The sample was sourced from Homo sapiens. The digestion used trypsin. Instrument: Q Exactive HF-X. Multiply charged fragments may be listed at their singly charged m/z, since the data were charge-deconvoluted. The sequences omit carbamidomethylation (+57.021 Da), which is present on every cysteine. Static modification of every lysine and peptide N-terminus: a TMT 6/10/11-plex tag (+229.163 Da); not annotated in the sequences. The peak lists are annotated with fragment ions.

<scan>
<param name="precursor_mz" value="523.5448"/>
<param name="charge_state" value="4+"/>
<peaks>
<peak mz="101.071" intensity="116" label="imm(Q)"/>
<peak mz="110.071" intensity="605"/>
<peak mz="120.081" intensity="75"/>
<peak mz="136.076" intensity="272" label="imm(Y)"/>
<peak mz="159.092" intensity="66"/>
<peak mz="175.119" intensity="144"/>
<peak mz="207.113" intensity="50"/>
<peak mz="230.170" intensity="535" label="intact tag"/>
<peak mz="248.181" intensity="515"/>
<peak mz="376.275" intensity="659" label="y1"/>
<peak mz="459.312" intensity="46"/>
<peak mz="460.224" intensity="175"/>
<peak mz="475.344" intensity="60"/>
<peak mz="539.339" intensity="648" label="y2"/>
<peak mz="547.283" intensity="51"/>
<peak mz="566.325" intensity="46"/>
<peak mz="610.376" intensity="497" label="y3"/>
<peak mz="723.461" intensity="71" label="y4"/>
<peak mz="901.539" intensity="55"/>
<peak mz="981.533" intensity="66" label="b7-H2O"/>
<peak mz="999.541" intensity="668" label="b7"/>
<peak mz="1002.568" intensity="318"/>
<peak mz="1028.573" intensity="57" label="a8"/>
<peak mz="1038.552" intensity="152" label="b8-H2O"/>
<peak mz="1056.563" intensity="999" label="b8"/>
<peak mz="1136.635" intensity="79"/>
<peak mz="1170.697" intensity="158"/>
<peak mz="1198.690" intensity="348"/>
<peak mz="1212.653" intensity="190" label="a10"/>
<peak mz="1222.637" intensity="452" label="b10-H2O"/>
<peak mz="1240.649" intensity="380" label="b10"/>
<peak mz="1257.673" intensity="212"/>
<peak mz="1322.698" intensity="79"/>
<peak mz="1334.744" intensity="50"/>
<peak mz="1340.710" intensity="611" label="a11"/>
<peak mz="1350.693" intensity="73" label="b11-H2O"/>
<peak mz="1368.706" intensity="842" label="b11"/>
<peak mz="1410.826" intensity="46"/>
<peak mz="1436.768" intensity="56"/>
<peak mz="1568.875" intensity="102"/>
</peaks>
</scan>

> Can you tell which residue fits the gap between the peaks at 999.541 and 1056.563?
A residue mass of 57.021, that of glycine (G), matches the observed gap of 57.022.

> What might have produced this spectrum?
* SQVRPSDGPSQIAYK [99%]